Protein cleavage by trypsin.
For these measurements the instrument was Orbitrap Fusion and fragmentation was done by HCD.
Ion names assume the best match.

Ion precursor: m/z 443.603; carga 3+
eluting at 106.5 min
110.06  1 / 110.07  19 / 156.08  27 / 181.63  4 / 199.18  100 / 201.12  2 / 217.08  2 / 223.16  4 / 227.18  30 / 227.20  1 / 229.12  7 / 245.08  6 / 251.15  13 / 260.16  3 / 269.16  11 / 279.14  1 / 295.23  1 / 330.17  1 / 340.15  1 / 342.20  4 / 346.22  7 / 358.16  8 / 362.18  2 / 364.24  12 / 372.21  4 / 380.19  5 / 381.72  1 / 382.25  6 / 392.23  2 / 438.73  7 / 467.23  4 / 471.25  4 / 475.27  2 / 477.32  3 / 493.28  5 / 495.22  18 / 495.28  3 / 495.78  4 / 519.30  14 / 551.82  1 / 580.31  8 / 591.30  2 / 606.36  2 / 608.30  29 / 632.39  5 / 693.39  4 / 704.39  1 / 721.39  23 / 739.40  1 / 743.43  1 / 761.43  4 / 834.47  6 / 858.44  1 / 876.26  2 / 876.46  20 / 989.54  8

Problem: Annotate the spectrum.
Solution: 199.18: a2 | 227.18: b2 | 156.08: y1 | 876.46: y7 | 110.07: imm. H | 495.22: int DEIH | 519.30: y4 | 251.15: y2-H2O | 364.24: y3-H2O | 269.16: y2 | 989.54: y8 | 358.16: int IDE | 438.73: y7^2 | 229.12: int ID | 382.25: y3 | 245.08: int DE | 493.28: int EIHL | 632.39: y5 | 380.19: int EIH | 761.43: y6 | 372.21: y6-H2O^2 | 495.78: y8^2 M+1 | 342.20: int IID | 471.25: int IIDE | 495.28: y8^2 | 260.16: y4^2 | 477.32: int IHLL | 201.12: int ID-CO | 217.08: int DE-CO | 362.18: int EIH-H2O | 551.82: y9^2

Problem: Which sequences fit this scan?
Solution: LLIIDEIHLLH
Probability: 0.99